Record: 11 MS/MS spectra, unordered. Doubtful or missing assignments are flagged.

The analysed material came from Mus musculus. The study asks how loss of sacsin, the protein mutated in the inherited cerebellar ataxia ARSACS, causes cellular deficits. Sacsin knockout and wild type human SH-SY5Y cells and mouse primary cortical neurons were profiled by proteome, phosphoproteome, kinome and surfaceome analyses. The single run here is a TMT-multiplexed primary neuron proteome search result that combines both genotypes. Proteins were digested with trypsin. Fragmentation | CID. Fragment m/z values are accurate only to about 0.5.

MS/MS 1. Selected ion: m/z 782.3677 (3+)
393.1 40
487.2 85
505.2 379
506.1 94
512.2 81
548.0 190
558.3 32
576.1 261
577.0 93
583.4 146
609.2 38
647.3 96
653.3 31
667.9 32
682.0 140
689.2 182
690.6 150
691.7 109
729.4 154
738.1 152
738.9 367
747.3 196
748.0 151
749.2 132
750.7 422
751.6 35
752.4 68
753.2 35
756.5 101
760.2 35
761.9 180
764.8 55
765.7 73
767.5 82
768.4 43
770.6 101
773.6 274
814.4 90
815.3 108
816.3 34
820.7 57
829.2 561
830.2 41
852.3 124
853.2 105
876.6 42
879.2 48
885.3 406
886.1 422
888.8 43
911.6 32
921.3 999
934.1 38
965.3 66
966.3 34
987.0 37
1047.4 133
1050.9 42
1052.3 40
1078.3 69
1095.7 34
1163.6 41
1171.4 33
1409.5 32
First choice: [+229.1629]-YEGSGDGGAAAQSLYIAN[+0.9840]HAY
ID confidence: 0.80
Close rivals: another sequence or form (prob. 0.20)
Ions assigned: b1 = 393.1, y4-H2O = 487.2, y4 = 505.2, y4 13C = 506.1, b9²⁺ = 512.2, b10²⁺ = 548.0, y5 = 576.1, y5 13C = 577.0, b11²⁺ = 583.4, b12²⁺ = 647.3, b13-H2O²⁺ = 682.0, y6 = 689.2, b13²⁺ = 690.6, b14²⁺ = 747.3, b15²⁺ = 829.2, y7 = 852.3, b16²⁺ = 885.3, b17²⁺ = 921.3, y8 = 965.3, y8 13C = 966.3, b19²⁺ = 1047.4, y9 = 1052.3

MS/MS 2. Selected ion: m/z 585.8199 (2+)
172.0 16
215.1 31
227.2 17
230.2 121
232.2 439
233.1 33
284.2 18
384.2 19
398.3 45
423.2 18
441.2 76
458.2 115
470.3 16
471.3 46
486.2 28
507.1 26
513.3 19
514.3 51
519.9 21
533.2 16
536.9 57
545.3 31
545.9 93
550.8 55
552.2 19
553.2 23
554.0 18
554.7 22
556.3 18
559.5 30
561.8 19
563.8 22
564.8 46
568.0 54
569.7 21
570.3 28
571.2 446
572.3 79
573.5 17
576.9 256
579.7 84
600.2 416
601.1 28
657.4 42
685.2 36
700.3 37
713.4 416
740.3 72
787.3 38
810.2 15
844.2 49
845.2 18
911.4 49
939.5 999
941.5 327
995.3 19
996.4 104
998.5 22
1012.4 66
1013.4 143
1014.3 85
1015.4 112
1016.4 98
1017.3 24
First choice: [+229.1629]-PGSELPEGR
ID confidence: 0.99
Ions assigned: y2-NH3 = 215.1, y2 = 232.2, y4-NH3 = 441.2, y4 = 458.2, b3 = 471.3, y5-H2O = 553.2, y5 = 571.2, precursor-H2O²⁺ = 576.9, b4 = 600.2, b4 13C = 601.1, y6 = 700.3, b5 = 713.4, y7 = 787.3, b7 = 939.5, b8 = 996.4

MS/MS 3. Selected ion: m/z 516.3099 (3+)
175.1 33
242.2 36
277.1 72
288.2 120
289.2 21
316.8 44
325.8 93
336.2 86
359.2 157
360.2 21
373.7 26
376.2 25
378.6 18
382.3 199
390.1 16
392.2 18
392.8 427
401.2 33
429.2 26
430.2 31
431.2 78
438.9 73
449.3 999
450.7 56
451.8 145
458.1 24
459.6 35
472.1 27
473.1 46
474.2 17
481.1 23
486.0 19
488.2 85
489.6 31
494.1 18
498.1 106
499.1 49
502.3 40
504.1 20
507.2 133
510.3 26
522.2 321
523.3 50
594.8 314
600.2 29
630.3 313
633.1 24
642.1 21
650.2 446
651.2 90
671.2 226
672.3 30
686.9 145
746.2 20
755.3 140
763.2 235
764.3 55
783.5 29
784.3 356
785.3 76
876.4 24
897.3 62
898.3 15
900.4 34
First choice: [+229.1629]-LEQALIQYALR
ID confidence: 0.99
Ions assigned: y1 = 175.1, y2 = 288.2, y5²⁺ = 325.8, b4²⁺ = 336.2, y3 = 359.2, y3 13C = 360.2, y6²⁺ = 382.3, b5²⁺ = 392.8, y7²⁺ = 438.9, b6²⁺ = 449.3, b2 = 472.1, y4 = 522.2, y4 13C = 523.3, b8²⁺ = 594.8, b3 = 600.2, b9²⁺ = 630.3, y5 = 650.2, y5 13C = 651.2, b4 = 671.2, b4 13C = 672.3, b10²⁺ = 686.9, y6 = 763.2, y6 13C = 764.3, b5 = 784.3, b5 13C = 785.3, y7 = 876.4, b6 = 897.3, b6 13C = 898.3

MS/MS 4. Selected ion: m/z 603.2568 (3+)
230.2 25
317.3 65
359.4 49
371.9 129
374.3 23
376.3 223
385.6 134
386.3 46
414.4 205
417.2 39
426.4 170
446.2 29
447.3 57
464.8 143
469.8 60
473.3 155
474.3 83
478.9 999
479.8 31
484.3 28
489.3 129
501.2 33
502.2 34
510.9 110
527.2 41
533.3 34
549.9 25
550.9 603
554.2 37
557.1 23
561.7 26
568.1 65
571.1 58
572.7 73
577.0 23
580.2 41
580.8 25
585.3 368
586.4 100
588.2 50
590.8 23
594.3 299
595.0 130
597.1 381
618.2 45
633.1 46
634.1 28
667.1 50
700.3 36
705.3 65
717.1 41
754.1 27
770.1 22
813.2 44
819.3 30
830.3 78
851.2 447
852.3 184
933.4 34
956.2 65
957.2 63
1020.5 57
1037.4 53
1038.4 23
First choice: [+229.1629]-EC[+57.0215]GGHGEPSSGGMC[+57.0215]R via the M+1 peak
ID confidence: 0.99
Ions assigned: b1 = 359.4, b5²⁺ = 385.6, b6²⁺ = 414.4, y8²⁺ = 426.4, b7²⁺ = 478.9, y5 = 580.2, precursor-H2O³⁺ = 597.1, y6 = 667.1, y8 = 851.2, y8 13C = 852.3, y10 = 1037.4, y10 13C = 1038.4

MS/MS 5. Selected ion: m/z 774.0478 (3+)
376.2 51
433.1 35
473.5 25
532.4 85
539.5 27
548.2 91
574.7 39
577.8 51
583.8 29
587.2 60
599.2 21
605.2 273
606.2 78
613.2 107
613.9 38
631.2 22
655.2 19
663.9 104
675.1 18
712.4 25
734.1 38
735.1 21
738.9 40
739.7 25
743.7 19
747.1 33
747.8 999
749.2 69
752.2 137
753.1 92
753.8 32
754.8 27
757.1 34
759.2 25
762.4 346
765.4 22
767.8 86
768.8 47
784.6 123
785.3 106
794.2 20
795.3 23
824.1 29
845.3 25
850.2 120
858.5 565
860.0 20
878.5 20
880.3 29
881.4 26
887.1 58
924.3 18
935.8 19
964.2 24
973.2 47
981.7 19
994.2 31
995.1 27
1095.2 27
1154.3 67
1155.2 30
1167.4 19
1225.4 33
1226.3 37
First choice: [+229.1629]-ADAGSYTC[+57.0215]VATNQFGN[+0.9840]GK[+229.1629]
ID confidence: 0.95
Ions assigned: y1 = 376.2, y2 = 433.1, y3 = 548.2, b9²⁺ = 577.8, y9²⁺ = 583.8, y4-H2O = 587.2, y4 = 605.2, y4 13C = 606.2, b10²⁺ or b5-H2O = 613.2, b5 = 631.2, b11²⁺ = 663.9, y5 = 752.2, precursor-H2O³⁺ = 767.8, b13²⁺ = 784.6, b6 = 794.2, y13²⁺ = 845.3, b14²⁺ = 858.5, y6 = 880.3, b9 = 1154.3, b9 13C = 1155.2, b10 = 1225.4

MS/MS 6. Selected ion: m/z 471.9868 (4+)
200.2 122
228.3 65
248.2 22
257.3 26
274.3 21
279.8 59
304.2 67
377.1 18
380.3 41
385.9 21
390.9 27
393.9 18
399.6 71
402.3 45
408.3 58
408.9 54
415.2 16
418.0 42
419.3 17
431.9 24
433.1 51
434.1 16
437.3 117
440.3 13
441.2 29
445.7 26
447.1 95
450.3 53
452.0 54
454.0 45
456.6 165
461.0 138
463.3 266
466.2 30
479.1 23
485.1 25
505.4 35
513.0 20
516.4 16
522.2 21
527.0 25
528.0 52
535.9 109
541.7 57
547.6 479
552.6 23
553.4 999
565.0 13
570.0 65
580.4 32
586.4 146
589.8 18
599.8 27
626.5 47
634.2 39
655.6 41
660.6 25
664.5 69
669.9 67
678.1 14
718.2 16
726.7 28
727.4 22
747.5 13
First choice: [+229.1629]-AVTEQGH[+57.0215]ELSNEER
ID confidence: 0.55
Close rivals: [+229.1629]-AVTE[+57.0215]QGHELSNEER (prob. 0.15); another sequence or form (prob. 0.30)
Ions assigned (best match): y2 = 304.2, y8²⁺ = 535.9, y4 = 547.6

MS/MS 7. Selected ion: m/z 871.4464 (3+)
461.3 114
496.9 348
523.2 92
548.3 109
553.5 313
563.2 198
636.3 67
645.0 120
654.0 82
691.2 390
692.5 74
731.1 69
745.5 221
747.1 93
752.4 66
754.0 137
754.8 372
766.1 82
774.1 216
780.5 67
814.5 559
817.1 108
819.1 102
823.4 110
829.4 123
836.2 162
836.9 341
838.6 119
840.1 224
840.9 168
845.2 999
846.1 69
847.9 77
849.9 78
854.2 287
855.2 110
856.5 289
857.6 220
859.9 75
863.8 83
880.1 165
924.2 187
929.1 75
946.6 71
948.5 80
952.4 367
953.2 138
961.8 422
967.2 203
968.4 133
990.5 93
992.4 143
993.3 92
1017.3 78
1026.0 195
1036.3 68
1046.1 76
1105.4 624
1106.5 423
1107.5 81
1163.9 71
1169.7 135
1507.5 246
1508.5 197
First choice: [+229.1629]-SLNTFEAIPENTVIYGADC[+57.0215]LR
ID confidence: 0.90
Ions assigned: y4 = 563.2, b4 = 645.0, y6 = 691.2, y13²⁺ = 754.8, b12²⁺ or b5-H2O = 774.1, b13-H2O²⁺ = 814.5, b13²⁺ = 823.4, y7-H2O = 836.2, y7 = 854.2, y7 13C = 855.2, b14²⁺ = 880.1, b15-H2O²⁺ = 952.4, b15²⁺ = 961.8, y8 = 967.2, y8 13C = 968.4, b7 = 992.4, b7 13C = 993.3, y18-H2O²⁺ or b17²⁺ = 1026.0, b8 = 1105.4, b8 13C = 1106.5, y13 = 1507.5, y13 13C = 1508.5

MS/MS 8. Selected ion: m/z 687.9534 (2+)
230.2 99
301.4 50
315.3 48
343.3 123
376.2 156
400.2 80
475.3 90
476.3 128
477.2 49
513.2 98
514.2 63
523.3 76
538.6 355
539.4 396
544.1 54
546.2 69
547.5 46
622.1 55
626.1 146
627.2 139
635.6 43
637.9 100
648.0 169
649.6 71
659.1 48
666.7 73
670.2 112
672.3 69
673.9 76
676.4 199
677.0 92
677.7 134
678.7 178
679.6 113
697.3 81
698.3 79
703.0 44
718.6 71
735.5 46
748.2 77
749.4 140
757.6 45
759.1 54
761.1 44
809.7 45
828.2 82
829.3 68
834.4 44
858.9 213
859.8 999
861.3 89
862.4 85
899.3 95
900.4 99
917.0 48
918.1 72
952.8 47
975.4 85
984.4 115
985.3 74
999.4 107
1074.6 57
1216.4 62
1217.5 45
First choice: [+229.1629]-AVLLAMAVK[+229.1629] via the M+1 peak
ID confidence: 0.99
Ions assigned: y1 = 376.2, b2 = 400.2, y2 = 475.3, b3 = 513.2, y3 = 546.2, b4 = 626.1, y4 = 677.0, precursor-H2O²⁺ = 678.7, b5 = 697.3, y5 = 748.2, b6 = 828.2, y6 = 861.3, b7 = 899.3

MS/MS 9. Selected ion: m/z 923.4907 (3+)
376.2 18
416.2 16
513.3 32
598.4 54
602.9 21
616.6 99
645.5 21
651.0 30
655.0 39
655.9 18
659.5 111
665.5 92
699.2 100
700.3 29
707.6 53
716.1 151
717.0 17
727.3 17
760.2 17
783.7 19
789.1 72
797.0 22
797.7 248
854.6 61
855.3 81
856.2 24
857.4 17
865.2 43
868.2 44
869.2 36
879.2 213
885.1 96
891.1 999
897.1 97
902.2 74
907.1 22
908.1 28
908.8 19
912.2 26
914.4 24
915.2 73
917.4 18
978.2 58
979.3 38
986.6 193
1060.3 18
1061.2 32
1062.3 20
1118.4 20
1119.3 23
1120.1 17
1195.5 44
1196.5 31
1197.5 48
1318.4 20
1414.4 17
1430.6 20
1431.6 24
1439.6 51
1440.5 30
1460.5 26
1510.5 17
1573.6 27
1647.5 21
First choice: unknown

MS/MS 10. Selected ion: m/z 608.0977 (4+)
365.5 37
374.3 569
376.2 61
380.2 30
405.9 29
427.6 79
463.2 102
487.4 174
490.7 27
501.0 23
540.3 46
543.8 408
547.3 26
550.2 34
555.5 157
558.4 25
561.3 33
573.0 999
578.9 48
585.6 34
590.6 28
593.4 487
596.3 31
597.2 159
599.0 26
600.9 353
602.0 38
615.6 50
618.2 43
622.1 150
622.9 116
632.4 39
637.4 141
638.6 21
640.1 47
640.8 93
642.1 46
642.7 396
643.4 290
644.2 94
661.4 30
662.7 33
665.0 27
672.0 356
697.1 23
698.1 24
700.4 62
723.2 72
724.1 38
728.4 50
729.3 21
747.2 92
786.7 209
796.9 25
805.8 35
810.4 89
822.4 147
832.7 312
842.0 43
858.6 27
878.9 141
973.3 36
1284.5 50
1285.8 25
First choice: [+229.1629]-LEGIPAYIVVPQTAPNC[+57.0215]K[+229.1629] via the M+1 peak
ID confidence: 0.90
Ions assigned: y4²⁺ = 374.3, y1 = 376.2, b7²⁺ = 487.4, b8²⁺ = 543.8, y8²⁺ = 573.0, b9²⁺ = 593.4, y9²⁺ = 622.1, b10²⁺ = 642.7, y10²⁺ = 672.0, y11²⁺ = 728.4, y4 = 747.2, b6 = 810.4, b14-H2O²⁺ = 832.7

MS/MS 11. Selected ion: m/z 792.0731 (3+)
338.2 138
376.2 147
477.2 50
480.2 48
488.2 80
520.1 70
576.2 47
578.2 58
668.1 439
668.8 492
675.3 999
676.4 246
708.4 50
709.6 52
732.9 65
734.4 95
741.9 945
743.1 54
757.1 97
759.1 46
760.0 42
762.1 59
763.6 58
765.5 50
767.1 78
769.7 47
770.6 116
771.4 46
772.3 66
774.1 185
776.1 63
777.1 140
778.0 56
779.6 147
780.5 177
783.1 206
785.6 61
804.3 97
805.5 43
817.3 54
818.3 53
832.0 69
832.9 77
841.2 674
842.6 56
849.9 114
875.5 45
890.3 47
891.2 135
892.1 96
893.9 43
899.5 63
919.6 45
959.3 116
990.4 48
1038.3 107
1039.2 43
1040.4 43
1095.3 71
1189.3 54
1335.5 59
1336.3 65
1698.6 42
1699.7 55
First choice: [+229.1629]-EELNMIDNFFSEPTTK[+229.1629] via the M+1 peak
ID confidence: 0.98
Ions assigned: y4²⁺ = 338.2, y1 = 376.2, y2 = 477.2, b2 = 488.2, y3 = 578.2, b9²⁺ = 668.8, y4 = 675.3, y4 13C = 676.4, b10-H2O²⁺ = 732.9, b10²⁺ = 741.9, y5 = 804.3, y5 13C = 805.5, b12-H2O²⁺ = 841.2, b12²⁺ = 849.9, y6 = 891.2, y6 13C = 892.1, b6 = 959.3, b15-H2O²⁺ = 990.4, y7 = 1038.3, y7 13C = 1039.2, b9 = 1335.5, b12 = 1698.6, b12 13C = 1699.7